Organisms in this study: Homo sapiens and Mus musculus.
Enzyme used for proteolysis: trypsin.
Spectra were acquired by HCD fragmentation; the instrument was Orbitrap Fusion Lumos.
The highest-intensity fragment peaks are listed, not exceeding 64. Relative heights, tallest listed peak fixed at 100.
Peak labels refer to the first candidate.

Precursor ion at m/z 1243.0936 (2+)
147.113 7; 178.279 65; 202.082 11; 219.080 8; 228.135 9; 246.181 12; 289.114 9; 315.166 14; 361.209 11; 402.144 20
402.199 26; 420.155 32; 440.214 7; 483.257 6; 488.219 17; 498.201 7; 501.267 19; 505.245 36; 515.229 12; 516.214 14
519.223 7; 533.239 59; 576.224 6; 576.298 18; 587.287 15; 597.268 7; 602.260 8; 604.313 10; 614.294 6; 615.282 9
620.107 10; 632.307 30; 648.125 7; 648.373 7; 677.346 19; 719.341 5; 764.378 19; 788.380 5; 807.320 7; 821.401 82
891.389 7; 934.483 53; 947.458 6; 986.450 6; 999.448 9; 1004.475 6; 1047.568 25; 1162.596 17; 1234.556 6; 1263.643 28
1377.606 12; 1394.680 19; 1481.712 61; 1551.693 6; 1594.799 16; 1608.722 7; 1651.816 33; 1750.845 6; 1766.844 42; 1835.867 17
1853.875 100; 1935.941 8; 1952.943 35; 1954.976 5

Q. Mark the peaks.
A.
147.11 → y1+
246.18 → y2+
361.21 → y3+
576.30 → y5+
677.35 → y6+
764.38 → y7+
821.40 → y8+
934.48 → y9+
1047.57 → y10+
1162.60 → y11+
1263.64 → y12+
1394.68 → y13+
1481.71 → y14+
1594.80 → y15+
1651.82 → y16+
1766.84 → y17+
1853.88 → y18+
1952.94 → y19+
219.08 → b2+
420.16 → b4+
533.24 → b5+
632.31 → b6+
719.34 → b7+
891.39 → b9+
1004.48 → b10+
1551.69 → b15+
1835.87 → y18-H2O+
402.14 → b4-H2O+
515.23 → b5-H2O+
516.21 → b5-NH3+
614.29 → b6-H2O+
615.28 → b6-NH3+
505.25 → a5+
604.31 → a6+
202.08 → int SN
228.14 → int NI
289.11 → int SSN
315.17 → int SNI
402.20 → int SSNI

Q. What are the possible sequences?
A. MSSNIVSN(+0.98)GISMTDILGSTSQDVK, probability 99%

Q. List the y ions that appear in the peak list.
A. y1, y2, y3, y5, y6, y7, y8, y9, y10, y11, y12, y13, y14, y15, y16, y17, y18 and y19.